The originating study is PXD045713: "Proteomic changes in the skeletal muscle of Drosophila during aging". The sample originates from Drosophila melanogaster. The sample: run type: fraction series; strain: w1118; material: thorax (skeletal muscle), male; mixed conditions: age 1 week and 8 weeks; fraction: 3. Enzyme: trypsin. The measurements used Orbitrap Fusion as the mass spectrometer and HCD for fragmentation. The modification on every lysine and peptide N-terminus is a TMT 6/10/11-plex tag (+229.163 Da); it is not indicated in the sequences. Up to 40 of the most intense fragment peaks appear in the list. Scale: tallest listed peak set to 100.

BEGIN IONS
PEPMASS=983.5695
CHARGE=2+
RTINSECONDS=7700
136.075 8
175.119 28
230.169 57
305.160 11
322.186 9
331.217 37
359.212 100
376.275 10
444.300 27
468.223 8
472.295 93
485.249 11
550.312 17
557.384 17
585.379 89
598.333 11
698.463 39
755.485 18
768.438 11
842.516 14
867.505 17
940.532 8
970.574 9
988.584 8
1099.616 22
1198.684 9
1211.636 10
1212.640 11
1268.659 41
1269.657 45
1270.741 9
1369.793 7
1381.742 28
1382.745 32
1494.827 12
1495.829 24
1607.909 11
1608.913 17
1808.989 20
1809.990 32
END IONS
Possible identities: {"ELLLGSQEVAVIYFR": 0.90}
Chemical formula: C89[13C]4H149N20[15N]O25 | Precursor mass error: +5.4 ppm | Precursor neutral mass: 1965.124 Da | Order not shown by the fragments: A10-V11
Assignments: 175.119 [y1], 322.186 [y2], 485.249 [y3], 598.333 [y4], 768.438 [y6], 867.505 [y7], 1211.636 [y10], 1268.659 [y11], 1381.742 [y12], 1494.827 [y13], 1607.909 [y14], 359.212 [b1], 472.295 [b2], 585.379 [b3], 698.463 [b4], 755.485 [b5], 842.516 [b6], 970.574 [b7], 1099.616 [b8], 1198.684 [b9], 305.160 [y2-NH3], 468.223 [y3-NH3], 331.217 [a1], 444.300 [a2], 557.384 [a3], 136.075 [Imm-Y], 230.169 [tag ion], 1212.640 [y10 13C], 1269.657 [y11 13C], 1382.745 [y12 13C], 1608.913 [y14 13C]